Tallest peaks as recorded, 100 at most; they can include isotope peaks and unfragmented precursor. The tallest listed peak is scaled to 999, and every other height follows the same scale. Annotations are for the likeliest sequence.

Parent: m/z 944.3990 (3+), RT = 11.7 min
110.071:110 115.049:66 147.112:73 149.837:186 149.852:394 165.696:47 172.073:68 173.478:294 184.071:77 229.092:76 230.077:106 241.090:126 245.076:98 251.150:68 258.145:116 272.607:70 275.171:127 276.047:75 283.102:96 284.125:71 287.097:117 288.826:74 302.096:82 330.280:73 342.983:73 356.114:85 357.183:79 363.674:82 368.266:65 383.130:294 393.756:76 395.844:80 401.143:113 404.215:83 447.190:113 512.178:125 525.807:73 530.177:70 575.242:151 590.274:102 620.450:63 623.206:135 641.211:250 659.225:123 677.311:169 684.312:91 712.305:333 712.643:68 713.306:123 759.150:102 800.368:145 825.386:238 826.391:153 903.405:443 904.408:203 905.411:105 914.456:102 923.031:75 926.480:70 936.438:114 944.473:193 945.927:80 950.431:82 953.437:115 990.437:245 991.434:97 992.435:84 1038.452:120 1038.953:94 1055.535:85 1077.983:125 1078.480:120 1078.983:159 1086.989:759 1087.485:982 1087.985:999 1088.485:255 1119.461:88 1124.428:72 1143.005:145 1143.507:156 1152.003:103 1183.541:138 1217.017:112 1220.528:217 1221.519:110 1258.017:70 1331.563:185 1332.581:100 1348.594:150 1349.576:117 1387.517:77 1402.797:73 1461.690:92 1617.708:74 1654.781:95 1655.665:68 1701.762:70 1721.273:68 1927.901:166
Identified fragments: y1 at 147.112, y2 at 275.171, y3 at 404.215, y5 at 590.274, y6 at 677.311, y8 at 903.405, y9 at 990.437, y10 at 1119.461, y11 at 1220.528, y12 at 1348.594, y13 at 1461.690, y18 2+ at 1038.452, y19 2+ at 1086.989, b2 at 115.049, b3 at 172.073, b4 at 229.092, b6 at 401.143, b7 at 530.177, b8 at 659.225, y2-NH3 at 258.145, y12-NH3 at 1331.563, y16-H2O 2+ at 936.438, y19-H2O 2+ at 1077.983, y20-NH3 2+ at 1143.005, b6-H2O at 383.130, b7-H2O at 512.178, b8-H2O at 641.211, internal GGD at 230.077, internal DE at 245.076, internal HI at 251.150, internal EPG at 284.125, internal GGGD at 287.097, internal GDE at 302.096, internal PGEY at 447.190, internal PGEYQ at 575.242, internal PGEYQH at 712.305, imm(H) at 110.071, internal PGEYQH M+1 at 713.306, y8 M+1 at 904.408, y8 M+2 at 905.411, y9 M+1 at 991.434, y9 M+2 at 992.435, y18 2+ M+1 at 1038.953, y19-H2O 2+ M+1 at 1078.480, y19-H2O 2+ M+2 at 1078.983, y19 2+ M+1 at 1087.485, y19 2+ M+2 at 1087.985, y19 2+ M+3 at 1088.485, y20-NH3 2+ M+1 at 1143.507
Peptide: GGGGGDEEPGEYQHIQTESPESADEQK 99%
Modifications: none; Calculated monoisotopic mass: 2830.1802 Da; Share of listed intensity explained: 63%; Backbone bonds with an ion: 18 of 26; Species: Mus musculus; Neutral mass: 2830.175 Da; Order not shown by the fragments: G5-D6, G10-H14, P20-E21, A23-D24

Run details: The sample material stems from Mus musculus. The protease used was trypsin. Fragment spectra were generated by HCD and measured on Orbitrap Fusion.